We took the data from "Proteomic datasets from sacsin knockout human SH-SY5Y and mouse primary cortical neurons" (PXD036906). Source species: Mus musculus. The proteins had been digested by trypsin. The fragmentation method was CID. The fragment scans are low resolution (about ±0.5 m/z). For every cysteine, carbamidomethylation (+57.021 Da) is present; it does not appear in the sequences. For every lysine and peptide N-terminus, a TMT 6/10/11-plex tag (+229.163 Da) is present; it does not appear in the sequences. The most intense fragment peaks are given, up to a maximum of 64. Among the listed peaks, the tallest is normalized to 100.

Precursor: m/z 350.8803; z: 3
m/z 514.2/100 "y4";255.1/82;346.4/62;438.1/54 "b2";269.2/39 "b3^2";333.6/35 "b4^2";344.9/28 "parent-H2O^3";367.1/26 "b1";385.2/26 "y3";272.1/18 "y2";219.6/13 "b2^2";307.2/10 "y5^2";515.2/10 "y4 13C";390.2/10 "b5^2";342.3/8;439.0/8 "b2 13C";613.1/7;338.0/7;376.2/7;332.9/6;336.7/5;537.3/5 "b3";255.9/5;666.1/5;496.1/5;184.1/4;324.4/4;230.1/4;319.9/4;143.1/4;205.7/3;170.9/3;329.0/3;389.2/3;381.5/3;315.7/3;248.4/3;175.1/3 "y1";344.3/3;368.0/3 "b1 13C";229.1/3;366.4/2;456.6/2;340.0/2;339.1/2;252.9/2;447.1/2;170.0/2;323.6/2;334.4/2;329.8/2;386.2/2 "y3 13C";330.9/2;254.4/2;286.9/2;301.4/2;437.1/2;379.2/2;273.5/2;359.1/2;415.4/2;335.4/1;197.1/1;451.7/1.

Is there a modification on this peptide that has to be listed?
None to report.

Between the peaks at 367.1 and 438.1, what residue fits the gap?
They sit 71.0 apart, and that matches alanine (A) (residue mass 71.0).

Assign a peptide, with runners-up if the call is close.
HAVELPR (confidence 99%)

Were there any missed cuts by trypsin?
It has none.